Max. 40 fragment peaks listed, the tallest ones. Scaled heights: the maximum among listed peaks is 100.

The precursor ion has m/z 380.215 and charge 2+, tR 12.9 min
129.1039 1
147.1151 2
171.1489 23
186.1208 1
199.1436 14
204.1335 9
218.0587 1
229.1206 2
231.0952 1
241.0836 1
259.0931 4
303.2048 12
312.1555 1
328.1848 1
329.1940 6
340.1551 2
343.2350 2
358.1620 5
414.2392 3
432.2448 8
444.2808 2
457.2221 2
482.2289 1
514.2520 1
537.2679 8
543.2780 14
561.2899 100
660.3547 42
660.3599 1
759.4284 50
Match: VVEEVGK
Estimated probability: 99%
Other contenders: nothing close
Formula: C33H58N8O12; Explained intensity: 93%; Bond coverage: 6 of 6; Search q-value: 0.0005; Neutral mass: 758.415 Da
Annotation:
129.1039 1 y1-H2O
147.1151 2 y1
171.1489 23 a2
186.1208 1 y2-H2O
199.1436 14 b2
204.1335 9 y2
218.0587 1 unassigned
229.1206 2 internal VE
231.0952 1 internal EE-CO
241.0836 1 internal EE-H2O
259.0931 4 internal EE
303.2048 12 y3
312.1555 1 unassigned
328.1848 1 b3
329.1940 6 unassigned
340.1551 2 internal VEE-H2O
343.2350 2 unassigned
358.1620 5 internal VEE
414.2392 3 y4-H2O
432.2448 8 y4
444.2808 2 unassigned
457.2221 2 b4
482.2289 1 unassigned
514.2520 1 unassigned
537.2679 8 unassigned
543.2780 14 y5-H2O
561.2899 100 y5
660.3547 42 y6
660.3599 1 unassigned
759.4284 50 prec

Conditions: Digestion of the proteins employed trypsin.